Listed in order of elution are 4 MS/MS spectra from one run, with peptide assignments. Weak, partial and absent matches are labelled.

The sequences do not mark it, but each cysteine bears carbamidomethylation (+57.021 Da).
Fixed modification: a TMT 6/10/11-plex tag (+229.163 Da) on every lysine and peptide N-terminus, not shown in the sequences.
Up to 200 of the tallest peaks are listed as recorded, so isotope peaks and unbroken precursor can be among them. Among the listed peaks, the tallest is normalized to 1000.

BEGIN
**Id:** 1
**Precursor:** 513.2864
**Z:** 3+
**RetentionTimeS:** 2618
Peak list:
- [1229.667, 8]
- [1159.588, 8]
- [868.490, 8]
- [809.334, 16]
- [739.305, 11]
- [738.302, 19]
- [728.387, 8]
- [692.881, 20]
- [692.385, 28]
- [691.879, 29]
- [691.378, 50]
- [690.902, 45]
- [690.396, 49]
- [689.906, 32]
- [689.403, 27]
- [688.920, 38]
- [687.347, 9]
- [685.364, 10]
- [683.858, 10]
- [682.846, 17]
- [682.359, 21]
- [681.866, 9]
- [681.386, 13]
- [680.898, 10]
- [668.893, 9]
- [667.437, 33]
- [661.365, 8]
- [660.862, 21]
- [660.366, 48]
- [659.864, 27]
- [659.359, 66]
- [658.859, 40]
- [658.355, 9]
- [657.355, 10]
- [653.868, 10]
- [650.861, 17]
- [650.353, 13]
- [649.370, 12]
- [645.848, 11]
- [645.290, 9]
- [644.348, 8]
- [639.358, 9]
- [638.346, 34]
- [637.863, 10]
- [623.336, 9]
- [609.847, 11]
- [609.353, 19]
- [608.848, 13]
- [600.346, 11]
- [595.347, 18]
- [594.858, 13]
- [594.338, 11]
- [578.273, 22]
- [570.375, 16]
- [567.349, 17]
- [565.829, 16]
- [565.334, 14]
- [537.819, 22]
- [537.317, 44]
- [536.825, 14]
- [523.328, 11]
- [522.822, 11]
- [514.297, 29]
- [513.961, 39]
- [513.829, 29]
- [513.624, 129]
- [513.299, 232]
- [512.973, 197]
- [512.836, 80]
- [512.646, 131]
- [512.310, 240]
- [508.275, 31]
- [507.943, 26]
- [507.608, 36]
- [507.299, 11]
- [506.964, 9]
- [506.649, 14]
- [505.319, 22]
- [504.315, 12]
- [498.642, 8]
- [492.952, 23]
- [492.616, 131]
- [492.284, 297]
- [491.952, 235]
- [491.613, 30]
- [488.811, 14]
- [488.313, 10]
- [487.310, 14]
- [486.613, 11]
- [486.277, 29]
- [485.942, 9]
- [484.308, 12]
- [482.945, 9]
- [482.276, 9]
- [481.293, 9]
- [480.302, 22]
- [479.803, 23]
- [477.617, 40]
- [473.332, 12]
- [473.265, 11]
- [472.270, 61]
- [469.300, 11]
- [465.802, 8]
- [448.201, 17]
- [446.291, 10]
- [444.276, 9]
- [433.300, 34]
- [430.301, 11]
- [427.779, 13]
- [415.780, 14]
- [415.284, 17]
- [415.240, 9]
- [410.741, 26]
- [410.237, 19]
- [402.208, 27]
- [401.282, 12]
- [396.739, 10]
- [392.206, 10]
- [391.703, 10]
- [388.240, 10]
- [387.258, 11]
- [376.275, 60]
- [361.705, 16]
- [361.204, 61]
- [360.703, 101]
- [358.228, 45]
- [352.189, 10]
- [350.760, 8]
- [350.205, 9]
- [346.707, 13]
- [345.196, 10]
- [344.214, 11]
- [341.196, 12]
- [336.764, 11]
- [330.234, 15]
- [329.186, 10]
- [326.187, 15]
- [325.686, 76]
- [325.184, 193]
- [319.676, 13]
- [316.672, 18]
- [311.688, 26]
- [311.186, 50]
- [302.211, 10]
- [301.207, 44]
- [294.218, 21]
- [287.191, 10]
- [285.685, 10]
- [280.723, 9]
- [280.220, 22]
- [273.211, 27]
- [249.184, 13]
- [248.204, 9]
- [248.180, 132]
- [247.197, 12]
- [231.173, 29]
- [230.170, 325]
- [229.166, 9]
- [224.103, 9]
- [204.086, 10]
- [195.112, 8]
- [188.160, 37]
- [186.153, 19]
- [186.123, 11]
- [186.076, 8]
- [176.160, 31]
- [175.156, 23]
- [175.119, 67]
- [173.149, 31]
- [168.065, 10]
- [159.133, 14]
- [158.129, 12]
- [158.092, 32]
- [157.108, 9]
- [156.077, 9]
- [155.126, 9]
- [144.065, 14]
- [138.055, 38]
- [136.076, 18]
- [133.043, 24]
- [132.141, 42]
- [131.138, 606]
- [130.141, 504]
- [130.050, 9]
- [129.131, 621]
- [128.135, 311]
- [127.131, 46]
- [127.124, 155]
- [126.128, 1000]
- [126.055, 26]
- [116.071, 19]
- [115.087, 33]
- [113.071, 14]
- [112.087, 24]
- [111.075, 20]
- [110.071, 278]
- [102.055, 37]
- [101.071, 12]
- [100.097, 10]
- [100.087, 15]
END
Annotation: y1 (175.119) | b1^2+ (294.218) | b2^2+ (350.760) | b3^2+ (415.284) | b4^2+ (479.803) | b5^2+ (536.825) | b6^2+ (565.334) | b7^2+ (608.848) | b8^2+ (682.359) | y1-H2O (157.108) | y1-NH3 (158.092) | y4-CH4SO (402.208) | y4-H2O (448.201) | y6-CH4SO (645.290) | b7-NH3^2+ (600.346) | p-CH4SO^3+ (491.952) | p-NH3^3+ (507.608) | immonium E (102.055) | immonium R-NH3 (112.087) | cleaved tag (230.170) | reporter ion (126.128) | reporter ion (127.124) | reporter ion (127.131) | reporter ion (128.135) | reporter ion (129.131) | reporter ion (130.141) | reporter ion (131.138) | reporter ion isotope (132.141) | cleaved tag isotope (231.173) | b4^2+ isotope (480.302) | p-CH4SO^3+ isotope (492.284) | p-CH4SO^3+ 2nd isotope (492.616) | p-CH4SO^3+ 3rd isotope (492.952) | p-NH3^3+ isotope (507.943) | p-NH3^3+ 2nd isotope (508.275) | b7^2+ isotope (609.353)
Likeliest peptide: KIEENGSM(+15.99)R
P(correct): 60%

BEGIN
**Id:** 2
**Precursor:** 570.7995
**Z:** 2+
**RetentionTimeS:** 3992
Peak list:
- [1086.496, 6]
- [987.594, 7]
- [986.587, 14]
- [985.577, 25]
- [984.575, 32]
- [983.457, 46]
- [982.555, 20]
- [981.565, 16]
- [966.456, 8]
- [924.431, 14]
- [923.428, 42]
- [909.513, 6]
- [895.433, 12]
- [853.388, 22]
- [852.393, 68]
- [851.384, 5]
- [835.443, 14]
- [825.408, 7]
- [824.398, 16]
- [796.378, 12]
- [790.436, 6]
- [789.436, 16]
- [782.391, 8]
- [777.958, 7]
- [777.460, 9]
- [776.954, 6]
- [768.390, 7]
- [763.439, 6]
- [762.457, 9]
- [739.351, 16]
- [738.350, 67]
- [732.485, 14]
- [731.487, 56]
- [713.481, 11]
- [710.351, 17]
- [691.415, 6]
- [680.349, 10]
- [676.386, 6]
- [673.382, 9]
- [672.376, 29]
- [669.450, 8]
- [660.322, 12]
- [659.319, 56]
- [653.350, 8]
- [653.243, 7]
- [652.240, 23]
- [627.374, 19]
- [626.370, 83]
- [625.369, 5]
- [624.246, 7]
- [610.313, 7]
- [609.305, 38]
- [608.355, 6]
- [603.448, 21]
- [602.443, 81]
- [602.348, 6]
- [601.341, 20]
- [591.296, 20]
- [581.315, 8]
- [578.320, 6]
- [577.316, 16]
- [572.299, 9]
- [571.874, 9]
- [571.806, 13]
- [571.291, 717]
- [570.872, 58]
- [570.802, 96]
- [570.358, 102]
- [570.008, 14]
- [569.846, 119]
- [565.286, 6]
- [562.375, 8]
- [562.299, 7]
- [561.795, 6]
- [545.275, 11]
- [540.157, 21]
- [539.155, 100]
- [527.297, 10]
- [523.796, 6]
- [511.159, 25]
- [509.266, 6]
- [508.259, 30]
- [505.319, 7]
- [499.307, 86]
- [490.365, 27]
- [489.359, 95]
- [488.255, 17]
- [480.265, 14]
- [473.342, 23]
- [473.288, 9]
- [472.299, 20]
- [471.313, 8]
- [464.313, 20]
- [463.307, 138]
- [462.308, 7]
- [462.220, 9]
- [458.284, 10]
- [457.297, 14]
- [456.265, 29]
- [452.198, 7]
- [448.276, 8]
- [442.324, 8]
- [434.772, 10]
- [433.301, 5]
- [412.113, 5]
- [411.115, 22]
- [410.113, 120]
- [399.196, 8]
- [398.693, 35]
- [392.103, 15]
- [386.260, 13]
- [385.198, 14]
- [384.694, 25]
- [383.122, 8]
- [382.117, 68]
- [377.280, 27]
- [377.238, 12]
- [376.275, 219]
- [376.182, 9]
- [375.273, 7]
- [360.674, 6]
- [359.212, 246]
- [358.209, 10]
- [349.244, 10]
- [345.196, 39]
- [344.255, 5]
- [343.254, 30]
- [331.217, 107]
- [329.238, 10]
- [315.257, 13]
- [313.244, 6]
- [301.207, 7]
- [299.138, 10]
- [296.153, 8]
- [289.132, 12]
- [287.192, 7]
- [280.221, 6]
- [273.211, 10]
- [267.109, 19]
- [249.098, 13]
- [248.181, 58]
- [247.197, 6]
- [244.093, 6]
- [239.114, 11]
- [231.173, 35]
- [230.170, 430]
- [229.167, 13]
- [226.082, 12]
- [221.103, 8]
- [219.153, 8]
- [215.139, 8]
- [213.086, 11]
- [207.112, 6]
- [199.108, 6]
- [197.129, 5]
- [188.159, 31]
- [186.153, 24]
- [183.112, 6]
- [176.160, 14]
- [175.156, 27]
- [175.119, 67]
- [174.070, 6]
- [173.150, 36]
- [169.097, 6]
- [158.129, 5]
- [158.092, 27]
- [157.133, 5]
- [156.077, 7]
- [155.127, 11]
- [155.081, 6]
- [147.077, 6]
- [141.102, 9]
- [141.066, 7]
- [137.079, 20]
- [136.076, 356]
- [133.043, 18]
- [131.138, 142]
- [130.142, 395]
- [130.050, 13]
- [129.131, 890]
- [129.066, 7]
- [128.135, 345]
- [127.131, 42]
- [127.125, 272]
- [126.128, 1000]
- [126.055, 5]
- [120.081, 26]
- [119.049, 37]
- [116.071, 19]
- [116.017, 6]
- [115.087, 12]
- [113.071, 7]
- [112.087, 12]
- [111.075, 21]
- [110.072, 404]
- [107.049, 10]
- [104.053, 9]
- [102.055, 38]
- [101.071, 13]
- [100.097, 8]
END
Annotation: y1 (175.119) | y5 (653.350) | y6 (782.391) | b1 (359.212) | b2 (488.255) | b3 (601.341) | b4 (672.376) | b5 (835.443) | y1-NH3 (158.092) | y2-NH3 (289.132) | y3-NH3 (452.198) | a1 (331.217) | p-H2O^2+ (561.795) | p^2+ (570.802) | immonium E (102.055) | immonium M (104.053) | immonium R-NH3 (112.087) | immonium Y (136.076) | cleaved tag (230.170) | reporter ion (126.128) | reporter ion (127.125) | reporter ion (127.131) | reporter ion (128.135) | reporter ion (129.131) | reporter ion (130.142) | reporter ion (131.138) | immonium Y isotope (137.079) | cleaved tag isotope (231.173) | p-H2O^2+ isotope (562.299) | b3 isotope (602.348) | b4 isotope (673.382)
Likeliest peptide: EELAYMR
P(correct): 70%

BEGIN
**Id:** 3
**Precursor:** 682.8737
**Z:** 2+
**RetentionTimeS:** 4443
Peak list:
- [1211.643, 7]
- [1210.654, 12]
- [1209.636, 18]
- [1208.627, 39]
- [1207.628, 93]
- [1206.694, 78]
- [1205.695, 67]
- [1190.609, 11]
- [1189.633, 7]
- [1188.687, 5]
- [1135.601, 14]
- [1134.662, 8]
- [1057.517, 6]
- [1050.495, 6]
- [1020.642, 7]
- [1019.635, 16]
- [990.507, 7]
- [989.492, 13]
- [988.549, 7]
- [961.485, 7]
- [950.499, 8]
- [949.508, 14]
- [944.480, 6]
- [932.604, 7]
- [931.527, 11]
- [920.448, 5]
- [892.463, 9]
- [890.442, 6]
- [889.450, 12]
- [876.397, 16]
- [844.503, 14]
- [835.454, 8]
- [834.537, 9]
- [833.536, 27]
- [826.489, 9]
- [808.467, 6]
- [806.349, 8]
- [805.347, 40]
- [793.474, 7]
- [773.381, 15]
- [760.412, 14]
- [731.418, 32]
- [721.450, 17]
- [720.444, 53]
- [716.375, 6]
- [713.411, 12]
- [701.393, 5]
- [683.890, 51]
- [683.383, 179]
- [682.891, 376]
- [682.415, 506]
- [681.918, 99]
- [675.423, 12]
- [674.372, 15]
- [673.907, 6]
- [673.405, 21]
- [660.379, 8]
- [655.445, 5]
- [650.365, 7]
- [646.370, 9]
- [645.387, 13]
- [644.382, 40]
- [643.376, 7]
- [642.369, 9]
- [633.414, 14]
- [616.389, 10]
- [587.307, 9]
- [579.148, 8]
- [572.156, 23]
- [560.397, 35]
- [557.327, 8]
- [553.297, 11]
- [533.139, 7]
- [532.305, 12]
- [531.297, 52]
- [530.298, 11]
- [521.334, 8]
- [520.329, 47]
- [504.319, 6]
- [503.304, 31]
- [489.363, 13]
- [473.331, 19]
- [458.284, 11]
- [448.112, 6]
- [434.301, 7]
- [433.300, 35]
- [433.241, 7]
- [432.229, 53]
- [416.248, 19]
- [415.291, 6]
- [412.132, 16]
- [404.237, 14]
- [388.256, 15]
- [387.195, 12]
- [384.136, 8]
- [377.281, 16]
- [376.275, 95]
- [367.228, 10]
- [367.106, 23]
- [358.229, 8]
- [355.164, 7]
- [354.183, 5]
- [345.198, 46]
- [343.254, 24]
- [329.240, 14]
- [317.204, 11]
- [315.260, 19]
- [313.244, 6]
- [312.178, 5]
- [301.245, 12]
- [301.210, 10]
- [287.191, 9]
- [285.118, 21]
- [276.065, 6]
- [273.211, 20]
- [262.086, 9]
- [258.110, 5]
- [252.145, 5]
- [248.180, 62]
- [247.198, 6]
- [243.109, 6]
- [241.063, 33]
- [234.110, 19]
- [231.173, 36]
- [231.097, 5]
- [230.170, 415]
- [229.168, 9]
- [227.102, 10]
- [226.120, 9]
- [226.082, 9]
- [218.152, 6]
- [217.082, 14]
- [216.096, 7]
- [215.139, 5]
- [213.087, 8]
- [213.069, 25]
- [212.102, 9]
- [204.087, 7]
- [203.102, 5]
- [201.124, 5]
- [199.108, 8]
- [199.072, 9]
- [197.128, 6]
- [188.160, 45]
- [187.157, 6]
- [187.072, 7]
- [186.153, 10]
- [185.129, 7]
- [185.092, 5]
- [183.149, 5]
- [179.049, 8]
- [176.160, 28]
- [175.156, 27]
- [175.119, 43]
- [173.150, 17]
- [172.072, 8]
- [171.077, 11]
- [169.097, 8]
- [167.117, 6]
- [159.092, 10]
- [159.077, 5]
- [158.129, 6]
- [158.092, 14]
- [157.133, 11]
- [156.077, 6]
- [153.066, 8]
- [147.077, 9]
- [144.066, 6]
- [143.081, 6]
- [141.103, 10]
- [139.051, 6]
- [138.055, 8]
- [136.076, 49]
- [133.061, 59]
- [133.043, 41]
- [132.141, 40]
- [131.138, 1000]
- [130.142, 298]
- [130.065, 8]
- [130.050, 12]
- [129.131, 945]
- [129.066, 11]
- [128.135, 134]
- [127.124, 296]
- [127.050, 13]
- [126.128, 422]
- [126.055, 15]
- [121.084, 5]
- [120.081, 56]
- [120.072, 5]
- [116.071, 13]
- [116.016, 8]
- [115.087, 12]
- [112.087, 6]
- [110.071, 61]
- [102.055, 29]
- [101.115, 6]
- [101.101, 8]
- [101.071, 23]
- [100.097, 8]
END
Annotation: y1 (376.275) | y2 (489.363) | y3 (560.397) | y4 (675.423) | y5 (835.454) | y6 (949.508) | b1 (416.248) | b2 (530.298) | b4 (805.347) | b5 (876.397) | a1 (388.256) | p-NH3^2+ (674.372) | immonium C(cam) (133.043) | immonium W (159.092) | cleaved tag (230.170) | reporter ion (126.128) | reporter ion (127.124) | reporter ion (128.135) | reporter ion (129.131) | reporter ion (130.142) | reporter ion (131.138) | reporter ion isotope (132.141) | cleaved tag isotope (231.173) | y1 isotope (377.281) | b4 isotope (806.349)
Likeliest peptide: WNCDALK
P(correct): 75%

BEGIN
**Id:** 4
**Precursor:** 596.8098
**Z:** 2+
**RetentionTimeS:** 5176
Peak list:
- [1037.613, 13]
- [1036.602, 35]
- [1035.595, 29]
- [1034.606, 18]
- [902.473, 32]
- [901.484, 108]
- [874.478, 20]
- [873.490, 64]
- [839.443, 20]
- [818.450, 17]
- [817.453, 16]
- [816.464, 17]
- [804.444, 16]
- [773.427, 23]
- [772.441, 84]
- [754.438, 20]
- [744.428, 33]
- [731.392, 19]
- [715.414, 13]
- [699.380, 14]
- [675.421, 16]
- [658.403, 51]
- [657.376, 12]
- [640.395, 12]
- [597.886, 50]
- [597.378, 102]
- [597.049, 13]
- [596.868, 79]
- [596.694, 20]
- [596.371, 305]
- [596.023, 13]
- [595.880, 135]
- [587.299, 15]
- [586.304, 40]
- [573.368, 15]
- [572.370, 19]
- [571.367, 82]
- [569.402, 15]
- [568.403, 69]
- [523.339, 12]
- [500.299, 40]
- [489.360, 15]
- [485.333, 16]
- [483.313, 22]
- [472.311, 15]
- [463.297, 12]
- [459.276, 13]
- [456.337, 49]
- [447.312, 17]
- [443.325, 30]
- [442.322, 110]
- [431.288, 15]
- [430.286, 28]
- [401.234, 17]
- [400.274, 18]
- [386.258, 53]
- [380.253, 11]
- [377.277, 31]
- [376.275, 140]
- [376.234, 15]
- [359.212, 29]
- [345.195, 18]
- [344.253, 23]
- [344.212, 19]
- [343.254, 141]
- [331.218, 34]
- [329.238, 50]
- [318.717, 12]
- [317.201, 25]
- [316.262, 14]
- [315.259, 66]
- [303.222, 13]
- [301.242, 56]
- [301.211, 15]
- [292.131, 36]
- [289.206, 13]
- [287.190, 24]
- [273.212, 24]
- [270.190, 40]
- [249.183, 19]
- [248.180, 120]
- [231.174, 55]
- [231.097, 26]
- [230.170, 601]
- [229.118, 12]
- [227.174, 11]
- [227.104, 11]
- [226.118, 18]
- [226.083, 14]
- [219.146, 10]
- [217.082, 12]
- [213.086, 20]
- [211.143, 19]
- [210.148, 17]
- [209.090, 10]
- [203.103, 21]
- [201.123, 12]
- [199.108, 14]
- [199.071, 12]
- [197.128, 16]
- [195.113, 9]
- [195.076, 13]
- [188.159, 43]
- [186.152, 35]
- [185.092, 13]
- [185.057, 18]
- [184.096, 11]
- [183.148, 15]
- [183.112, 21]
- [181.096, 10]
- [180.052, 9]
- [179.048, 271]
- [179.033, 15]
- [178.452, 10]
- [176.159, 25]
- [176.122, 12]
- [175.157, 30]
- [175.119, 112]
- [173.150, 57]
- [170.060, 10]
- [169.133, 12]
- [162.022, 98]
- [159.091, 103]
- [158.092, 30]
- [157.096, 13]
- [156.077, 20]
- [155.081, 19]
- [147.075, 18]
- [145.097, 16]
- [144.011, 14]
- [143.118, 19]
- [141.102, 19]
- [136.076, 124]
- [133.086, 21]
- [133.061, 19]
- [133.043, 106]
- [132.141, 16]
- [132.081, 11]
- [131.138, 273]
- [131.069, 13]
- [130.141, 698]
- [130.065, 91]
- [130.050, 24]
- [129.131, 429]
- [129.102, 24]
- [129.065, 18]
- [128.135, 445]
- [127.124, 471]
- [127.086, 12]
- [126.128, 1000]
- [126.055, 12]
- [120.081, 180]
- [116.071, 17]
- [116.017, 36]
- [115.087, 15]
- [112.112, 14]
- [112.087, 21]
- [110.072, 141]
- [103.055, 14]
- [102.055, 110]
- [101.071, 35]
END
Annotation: y1 (179.048) | y2 (292.131) | b1 (343.254) | b2 (456.337) | b3 (571.367) | b4 (658.403) | b5 (772.441) | b6 (901.484) | b4-H2O (640.395) | b5-H2O (754.438) | a1 (315.259) | a6 (873.490) | immonium E (102.055) | immonium C(cam) (133.043) | cleaved tag (230.170) | reporter ion (126.128) | reporter ion (127.124) | reporter ion (128.135) | reporter ion (129.131) | reporter ion (130.141) | reporter ion (131.138) | reporter ion isotope (132.141) | y1 isotope (180.052) | cleaved tag isotope (231.174) | a1 isotope (316.262) | b3 isotope (572.370) | b3 2nd isotope (573.368)
Likeliest peptide: ILDSNELC
P(correct): 99%
Chemical formula: C47[13C]4H86N11[15N]O18S
Calculated mass: 1191.6008 Da

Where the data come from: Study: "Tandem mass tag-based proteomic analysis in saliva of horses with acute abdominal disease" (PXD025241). Source organism: Equus caballus. Conditions of this sample: material: saliva; mixed conditions: acute abdominal disease and healthy horses with pooled internal standard. The proteins underwent trypsin digestion. What were the spectra measured on? Q Exactive Plus.